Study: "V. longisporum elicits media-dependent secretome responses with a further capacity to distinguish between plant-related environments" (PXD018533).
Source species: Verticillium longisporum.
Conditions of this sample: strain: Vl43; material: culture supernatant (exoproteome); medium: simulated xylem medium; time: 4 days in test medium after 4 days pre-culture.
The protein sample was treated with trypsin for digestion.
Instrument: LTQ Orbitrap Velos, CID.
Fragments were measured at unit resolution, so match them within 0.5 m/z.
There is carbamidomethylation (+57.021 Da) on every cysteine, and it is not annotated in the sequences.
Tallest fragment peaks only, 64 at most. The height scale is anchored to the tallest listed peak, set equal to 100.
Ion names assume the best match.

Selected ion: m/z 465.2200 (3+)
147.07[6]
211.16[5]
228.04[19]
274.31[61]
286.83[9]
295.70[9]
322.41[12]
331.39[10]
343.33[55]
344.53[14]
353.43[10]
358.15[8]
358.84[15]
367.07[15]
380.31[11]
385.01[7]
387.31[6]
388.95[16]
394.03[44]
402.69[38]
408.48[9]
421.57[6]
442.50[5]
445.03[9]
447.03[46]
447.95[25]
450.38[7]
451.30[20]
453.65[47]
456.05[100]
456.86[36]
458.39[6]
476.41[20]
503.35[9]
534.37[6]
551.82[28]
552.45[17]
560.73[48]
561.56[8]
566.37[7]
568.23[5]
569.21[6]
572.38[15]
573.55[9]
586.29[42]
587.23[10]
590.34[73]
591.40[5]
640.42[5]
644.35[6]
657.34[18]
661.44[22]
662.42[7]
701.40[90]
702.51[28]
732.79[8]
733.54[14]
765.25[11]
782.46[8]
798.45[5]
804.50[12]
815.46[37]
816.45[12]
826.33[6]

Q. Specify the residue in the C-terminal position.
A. It is arginine (R).

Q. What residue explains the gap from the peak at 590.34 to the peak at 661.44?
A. The gap comes to 71.10. The residue that fits is alanine (A), residue mass 71.04.

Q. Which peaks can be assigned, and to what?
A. 274.31: y_2 +VR, 476.41: y_4 +SD, 590.34: y_5 +N, 295.70: y_5²⁺, 661.44: y_6 +A, 331.39: y_6²⁺, 566.37: y_10²⁺, 534.37: b_4, 662.42: b_5 +Q, 733.54: b_6 +A, 804.50: b_7 +A, 402.69: b_7²⁺, 503.35: b_9²⁺ +NS, 560.73: b_10²⁺ +D, 458.39: y_4-H2O, 572.38: y_5-H2O, 322.41: y_6-H2O²⁺, 551.82: b_10-H2O²⁺, 367.07: y_7²⁺ or b_6²⁺, 591.40: y_5 iso1

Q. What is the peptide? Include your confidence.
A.
  FDRDQAANSDVR, probability 99%

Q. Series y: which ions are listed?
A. y2, y4, y5, y6 and y10.

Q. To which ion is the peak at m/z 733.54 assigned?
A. Identity of m/z 733.54: b_6 - the first 6 residues (FDRDQA), charge 1+.

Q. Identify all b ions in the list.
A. b4, b5, b6, b7, b9 and b10.